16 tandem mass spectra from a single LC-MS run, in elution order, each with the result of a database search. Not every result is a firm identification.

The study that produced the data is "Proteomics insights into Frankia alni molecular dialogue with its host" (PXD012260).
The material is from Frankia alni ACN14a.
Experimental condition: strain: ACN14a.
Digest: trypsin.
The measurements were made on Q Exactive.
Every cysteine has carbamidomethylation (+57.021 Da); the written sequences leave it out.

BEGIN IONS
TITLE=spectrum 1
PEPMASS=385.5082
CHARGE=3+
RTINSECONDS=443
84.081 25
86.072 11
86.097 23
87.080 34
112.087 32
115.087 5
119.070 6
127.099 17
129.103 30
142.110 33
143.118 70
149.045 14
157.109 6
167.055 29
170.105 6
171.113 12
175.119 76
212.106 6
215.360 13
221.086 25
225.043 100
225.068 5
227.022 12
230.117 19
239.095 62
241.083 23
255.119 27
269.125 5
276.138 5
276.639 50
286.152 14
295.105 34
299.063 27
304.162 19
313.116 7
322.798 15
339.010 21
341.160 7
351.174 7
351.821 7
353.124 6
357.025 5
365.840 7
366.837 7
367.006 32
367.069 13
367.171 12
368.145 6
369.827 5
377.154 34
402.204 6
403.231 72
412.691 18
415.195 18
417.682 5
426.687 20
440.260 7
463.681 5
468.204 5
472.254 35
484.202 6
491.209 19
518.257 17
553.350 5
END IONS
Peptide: unassigned

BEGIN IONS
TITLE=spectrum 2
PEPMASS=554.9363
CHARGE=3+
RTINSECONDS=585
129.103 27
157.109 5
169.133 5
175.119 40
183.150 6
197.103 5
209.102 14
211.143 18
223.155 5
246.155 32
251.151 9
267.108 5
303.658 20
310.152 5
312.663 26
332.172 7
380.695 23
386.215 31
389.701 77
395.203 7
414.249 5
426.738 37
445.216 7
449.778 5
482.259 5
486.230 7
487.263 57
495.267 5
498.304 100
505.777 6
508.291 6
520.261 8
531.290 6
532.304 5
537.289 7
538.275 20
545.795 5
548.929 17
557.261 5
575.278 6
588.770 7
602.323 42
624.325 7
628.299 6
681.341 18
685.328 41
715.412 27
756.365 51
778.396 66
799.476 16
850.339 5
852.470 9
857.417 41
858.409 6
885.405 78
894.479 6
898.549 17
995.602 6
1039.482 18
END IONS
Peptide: not identified
Seems to contain ions of: KEHIAVGEAR (2+), giving 175.119 y1, 246.155 y2, 395.203 b3, 508.291 b4, 531.290 y5, 602.323 y6, 715.412 y7, 852.470 y8

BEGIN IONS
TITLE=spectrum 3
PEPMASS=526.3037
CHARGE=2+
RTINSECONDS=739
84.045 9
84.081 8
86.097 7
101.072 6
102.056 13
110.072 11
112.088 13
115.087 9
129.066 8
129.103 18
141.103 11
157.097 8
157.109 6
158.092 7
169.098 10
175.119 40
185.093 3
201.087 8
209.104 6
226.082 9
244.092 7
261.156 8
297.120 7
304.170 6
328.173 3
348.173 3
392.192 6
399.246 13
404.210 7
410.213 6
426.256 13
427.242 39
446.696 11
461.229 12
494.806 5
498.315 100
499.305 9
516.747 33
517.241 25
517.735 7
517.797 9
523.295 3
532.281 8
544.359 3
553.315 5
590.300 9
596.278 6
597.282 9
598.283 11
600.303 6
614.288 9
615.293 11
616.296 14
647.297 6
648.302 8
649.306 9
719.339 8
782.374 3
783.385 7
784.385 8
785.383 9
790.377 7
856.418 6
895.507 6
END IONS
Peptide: RPVAEPVGAR
Match probability: 0.40
What each peak is: 84.045 immonium E-H2O, 102.056 immonium E, 112.088 immonium R-NH3, 157.109 y1-H2O, 158.092 y1-NH3, 175.119 y1, 499.305 y5, 517.797 precursor-NH3 2+, 553.315 b5, 895.507 y9

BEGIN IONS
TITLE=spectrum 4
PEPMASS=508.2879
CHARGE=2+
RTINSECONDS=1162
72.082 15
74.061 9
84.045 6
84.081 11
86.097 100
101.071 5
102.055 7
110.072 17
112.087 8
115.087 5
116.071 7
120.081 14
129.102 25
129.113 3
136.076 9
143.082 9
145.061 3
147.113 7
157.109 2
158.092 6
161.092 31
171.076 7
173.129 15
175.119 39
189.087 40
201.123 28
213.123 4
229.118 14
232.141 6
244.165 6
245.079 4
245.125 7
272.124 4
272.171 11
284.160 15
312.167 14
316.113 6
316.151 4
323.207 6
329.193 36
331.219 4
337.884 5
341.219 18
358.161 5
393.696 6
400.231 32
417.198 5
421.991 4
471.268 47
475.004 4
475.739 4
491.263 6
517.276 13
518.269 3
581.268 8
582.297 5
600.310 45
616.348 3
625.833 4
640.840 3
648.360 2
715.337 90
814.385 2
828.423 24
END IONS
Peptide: unidentified
Seems to contain ions of: TSIDEAAPGR (2+), giving 175.119 y1, 189.087 b2, 232.141 y2, 329.193 y3, 400.231 y4, 417.198 b4, 471.268 y5, 600.310 y6, 715.337 y7, 828.423 y8

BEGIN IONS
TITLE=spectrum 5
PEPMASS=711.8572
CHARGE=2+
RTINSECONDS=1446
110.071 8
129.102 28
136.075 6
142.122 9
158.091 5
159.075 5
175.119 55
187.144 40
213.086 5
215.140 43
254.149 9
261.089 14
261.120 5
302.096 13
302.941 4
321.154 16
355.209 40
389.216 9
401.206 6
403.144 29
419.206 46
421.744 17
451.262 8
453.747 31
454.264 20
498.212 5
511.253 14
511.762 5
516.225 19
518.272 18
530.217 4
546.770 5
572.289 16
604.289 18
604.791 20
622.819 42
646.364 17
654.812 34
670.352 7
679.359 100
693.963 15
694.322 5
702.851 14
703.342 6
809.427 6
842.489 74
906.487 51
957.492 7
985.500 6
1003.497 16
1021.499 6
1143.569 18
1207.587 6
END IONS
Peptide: no confident match

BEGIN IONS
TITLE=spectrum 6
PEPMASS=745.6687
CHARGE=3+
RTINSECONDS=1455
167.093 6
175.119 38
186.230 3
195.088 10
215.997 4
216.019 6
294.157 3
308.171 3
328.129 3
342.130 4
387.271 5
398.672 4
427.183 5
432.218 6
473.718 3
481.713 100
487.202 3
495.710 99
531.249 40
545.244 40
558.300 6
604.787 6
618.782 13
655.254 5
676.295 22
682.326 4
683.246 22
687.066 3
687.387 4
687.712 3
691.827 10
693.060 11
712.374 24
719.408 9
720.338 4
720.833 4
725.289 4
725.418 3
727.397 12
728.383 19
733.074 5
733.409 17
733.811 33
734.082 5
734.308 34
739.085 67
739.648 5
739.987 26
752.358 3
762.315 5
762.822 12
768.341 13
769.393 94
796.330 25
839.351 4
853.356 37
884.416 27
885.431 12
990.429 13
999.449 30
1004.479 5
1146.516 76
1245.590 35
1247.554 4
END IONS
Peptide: no confident match

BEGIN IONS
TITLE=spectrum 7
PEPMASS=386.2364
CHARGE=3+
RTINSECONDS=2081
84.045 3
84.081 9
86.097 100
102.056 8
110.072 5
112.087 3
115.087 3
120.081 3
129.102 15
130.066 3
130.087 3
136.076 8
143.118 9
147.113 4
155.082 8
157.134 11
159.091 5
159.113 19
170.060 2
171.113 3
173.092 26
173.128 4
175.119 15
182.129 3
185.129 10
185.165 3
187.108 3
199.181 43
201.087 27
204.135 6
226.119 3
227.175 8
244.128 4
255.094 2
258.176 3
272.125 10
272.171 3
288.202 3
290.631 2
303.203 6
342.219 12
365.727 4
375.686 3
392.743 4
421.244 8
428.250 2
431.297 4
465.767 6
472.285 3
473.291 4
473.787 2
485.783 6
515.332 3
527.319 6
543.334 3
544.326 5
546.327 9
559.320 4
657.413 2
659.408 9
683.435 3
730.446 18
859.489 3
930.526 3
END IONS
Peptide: not identified

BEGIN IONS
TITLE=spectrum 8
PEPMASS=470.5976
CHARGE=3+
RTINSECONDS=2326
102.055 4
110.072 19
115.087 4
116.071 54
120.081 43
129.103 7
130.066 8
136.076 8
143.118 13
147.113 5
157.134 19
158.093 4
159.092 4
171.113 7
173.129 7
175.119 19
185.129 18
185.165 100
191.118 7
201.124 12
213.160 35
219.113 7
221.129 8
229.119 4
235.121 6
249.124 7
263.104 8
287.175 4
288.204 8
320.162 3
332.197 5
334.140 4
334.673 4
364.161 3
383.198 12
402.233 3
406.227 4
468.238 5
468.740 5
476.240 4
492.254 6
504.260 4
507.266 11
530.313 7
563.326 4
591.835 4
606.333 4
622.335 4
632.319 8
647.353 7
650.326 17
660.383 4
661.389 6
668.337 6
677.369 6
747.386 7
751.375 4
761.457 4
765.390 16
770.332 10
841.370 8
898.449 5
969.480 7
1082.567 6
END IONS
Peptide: LVLAFTPHEKGTP
Match probability: 0.90
What each peak is: 102.055 immonium E, 110.072 immonium H, 116.071 y1, 120.081 immonium F, 157.134 int. LA-CO, 185.129 int. LA, 185.165 a2, 191.118 int. AF-CO, 213.160 b2, 219.113 int. AF, 221.129 int. FT-CO, 235.121 int. PH, 249.124 int. FT, 320.162 int. AFT, 332.197 int. LAF, 334.673 y6 2+, 364.161 int. PHE, 383.198 y7 2+, 402.233 y4, 492.254 int. PHEK, 650.326 y6-H2O, 668.337 y6, 747.386 y7-H2O, 765.390 y7

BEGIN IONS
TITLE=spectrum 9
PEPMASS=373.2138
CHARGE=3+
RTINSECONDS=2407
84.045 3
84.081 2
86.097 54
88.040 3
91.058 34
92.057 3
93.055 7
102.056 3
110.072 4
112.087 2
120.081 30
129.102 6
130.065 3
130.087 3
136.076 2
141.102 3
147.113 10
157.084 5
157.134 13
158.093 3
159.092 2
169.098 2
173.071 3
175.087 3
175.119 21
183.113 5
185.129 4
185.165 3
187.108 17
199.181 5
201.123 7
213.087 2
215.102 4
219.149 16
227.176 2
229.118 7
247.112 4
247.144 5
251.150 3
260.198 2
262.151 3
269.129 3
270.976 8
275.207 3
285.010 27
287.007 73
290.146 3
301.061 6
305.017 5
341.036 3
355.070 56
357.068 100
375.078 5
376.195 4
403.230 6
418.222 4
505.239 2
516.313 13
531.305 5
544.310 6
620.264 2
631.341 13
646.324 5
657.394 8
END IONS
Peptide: unidentified

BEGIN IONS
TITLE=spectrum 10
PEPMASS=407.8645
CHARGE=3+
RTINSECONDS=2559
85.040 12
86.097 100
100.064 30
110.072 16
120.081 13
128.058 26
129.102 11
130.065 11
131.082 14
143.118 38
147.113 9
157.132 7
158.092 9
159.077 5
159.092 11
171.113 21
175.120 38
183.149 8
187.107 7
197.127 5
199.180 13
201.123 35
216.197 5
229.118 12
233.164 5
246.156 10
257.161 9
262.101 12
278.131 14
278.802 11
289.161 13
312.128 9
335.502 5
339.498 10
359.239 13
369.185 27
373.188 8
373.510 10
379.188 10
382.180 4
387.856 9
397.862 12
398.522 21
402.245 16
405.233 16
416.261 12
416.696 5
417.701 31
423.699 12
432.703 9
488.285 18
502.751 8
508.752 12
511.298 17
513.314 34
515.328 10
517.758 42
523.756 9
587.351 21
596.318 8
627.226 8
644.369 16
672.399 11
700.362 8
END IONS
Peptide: unassigned

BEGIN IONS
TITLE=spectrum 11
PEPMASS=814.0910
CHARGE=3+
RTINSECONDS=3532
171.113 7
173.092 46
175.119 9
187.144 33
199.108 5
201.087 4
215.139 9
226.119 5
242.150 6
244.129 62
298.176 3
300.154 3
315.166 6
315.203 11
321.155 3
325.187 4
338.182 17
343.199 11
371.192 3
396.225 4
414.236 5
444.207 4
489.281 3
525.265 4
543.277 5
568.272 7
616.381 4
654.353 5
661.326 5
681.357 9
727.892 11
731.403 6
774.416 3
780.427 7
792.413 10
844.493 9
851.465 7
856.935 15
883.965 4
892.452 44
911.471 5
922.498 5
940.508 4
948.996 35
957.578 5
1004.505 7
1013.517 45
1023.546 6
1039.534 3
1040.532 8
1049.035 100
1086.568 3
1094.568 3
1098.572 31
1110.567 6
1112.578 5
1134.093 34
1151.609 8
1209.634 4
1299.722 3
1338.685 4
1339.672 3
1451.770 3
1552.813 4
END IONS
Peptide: unassigned
Seems to contain ions of: TAAVAEIAEEFRGATAAVLTEYR (3+), giving 173.092 b2, 175.119 y1, 244.129 b3, 338.182 y2, 343.199 b4, 414.236 b5, 543.277 b6, 568.272 y4, 681.357 y5, 780.427 y6, 851.465 y7, 922.498 y8, 1023.546 y9, 1151.609 y11

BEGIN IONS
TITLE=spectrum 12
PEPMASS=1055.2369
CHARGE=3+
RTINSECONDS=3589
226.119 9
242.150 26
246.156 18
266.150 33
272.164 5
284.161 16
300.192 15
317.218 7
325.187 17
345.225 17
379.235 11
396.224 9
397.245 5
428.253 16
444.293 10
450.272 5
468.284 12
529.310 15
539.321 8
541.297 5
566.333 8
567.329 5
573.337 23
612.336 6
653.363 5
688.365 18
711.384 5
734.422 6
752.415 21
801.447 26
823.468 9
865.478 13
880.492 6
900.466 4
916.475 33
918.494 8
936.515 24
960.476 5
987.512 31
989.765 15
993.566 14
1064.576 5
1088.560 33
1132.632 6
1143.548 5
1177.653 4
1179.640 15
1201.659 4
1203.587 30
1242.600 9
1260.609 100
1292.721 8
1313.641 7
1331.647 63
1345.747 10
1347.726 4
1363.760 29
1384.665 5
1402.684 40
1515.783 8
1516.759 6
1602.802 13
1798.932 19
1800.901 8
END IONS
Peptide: unidentified

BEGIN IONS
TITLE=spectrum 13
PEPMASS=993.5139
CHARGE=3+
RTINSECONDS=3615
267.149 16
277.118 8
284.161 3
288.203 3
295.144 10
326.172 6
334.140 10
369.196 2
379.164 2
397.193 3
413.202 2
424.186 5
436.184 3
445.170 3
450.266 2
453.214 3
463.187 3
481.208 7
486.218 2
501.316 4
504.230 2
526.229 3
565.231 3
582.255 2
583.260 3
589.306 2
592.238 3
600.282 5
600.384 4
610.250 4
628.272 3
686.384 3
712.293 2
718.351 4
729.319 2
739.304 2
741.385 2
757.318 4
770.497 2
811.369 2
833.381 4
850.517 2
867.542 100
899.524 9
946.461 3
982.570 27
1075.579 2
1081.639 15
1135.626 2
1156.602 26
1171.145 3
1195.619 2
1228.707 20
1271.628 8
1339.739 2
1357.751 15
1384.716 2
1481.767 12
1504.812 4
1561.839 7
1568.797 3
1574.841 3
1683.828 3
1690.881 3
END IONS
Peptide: SATTDLEATLEGLLSVESFDPPAGFVRR
Match probability: 0.55
What each peak is: 450.266 y8 2+, 899.524 y8, 1195.619 y22 2+

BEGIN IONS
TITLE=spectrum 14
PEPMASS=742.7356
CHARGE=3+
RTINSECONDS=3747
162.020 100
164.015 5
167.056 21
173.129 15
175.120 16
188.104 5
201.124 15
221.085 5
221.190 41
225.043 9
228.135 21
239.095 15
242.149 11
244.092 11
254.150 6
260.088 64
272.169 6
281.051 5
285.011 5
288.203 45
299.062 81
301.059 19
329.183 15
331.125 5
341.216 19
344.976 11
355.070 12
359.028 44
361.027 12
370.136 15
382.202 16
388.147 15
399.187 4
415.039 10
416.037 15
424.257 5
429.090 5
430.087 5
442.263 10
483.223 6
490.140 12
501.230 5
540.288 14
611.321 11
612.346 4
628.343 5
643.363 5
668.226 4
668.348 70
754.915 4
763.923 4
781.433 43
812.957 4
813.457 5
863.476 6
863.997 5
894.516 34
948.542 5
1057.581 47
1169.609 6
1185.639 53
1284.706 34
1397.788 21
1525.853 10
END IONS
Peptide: no confident match

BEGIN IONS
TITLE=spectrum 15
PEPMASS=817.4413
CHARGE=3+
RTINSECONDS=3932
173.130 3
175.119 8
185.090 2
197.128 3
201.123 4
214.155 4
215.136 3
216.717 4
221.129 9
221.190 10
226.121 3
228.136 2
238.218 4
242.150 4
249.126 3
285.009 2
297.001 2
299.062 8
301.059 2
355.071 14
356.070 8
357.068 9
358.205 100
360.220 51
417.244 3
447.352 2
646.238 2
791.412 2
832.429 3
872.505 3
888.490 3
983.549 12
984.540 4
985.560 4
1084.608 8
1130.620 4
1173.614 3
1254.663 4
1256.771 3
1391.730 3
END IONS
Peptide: unidentified

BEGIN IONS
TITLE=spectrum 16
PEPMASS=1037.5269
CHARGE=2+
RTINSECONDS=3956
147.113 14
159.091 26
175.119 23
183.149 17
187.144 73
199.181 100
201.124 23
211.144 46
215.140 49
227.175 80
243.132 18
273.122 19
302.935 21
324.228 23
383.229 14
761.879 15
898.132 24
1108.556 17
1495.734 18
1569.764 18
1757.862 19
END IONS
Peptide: no reliable match